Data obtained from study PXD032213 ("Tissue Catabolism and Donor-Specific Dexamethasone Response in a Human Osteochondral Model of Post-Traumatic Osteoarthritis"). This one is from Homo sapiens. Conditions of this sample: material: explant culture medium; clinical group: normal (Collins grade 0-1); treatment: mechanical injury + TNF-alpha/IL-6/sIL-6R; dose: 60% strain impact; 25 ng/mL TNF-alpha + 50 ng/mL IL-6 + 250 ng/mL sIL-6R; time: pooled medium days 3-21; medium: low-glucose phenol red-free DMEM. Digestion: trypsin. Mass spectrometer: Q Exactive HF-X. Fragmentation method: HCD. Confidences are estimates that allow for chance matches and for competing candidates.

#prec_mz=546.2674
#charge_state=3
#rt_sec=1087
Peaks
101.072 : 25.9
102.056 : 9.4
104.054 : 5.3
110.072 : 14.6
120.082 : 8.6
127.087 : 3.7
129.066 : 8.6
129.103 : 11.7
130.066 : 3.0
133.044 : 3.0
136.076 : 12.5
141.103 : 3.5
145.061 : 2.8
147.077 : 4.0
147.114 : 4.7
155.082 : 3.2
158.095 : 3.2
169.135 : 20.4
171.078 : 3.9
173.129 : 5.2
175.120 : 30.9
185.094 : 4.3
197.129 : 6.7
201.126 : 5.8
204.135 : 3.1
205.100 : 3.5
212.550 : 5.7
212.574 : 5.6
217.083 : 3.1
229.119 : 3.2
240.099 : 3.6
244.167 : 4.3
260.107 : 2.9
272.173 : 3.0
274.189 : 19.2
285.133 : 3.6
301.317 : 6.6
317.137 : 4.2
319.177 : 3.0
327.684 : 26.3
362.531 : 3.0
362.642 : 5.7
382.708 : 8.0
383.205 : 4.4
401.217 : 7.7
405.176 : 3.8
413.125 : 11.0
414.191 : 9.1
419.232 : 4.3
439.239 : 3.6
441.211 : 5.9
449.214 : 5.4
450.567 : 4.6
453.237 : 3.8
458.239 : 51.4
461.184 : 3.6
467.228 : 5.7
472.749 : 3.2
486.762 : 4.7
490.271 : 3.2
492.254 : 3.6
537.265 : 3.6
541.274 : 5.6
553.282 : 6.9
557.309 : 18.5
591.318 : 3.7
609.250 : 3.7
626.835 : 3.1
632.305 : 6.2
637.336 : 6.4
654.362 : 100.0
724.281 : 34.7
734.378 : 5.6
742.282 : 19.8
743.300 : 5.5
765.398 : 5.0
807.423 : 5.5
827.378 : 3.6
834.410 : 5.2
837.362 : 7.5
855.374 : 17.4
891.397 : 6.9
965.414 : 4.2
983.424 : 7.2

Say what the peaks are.
mz,ion
175.120,y1
401.217,y3
458.239,y4
557.309,y5
654.362,y6
327.684,y6++
467.228,b4
742.282,b6
855.374,b7
983.424,b8
158.095,y1-NH3
383.205,y3-H2O
441.211,y4-NH3
637.336,y6-NH3
765.398,y7-NH3
382.708,y7-H2O++
449.214,b4-H2O
609.250,b5-H2O
724.281,b6-H2O
362.642,b6-H2O++
837.362,b7-H2O
965.414,b8-H2O
102.056,a1
827.378,a7
127.087,int. GP-CO
155.082,int. GP
169.135,int. PV-CO
173.129,int. TV-CO
197.129,int. PV
201.126,int. TV
229.119,int. DL
413.125,int. HC[Carbamidomethyl]D
101.072,imm(Q)
110.072,imm(H)
133.044,imm(C(cam))

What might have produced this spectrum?
ETVHC[Carbamidomethyl]DLQPVGPER
Assignment confidence: 0.99

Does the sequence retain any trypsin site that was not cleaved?
No site was missed.

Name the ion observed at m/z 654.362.
m/z 654.362 is due to y6, that is, the last 6 residues (PVGPER), charge 1+.

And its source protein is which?
Endoglin (ENG, P17813), residues 26 to 39.

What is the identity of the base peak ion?
At m/z 654.362: y6, corresponding to the last 6 residues (PVGPER), charge 1+.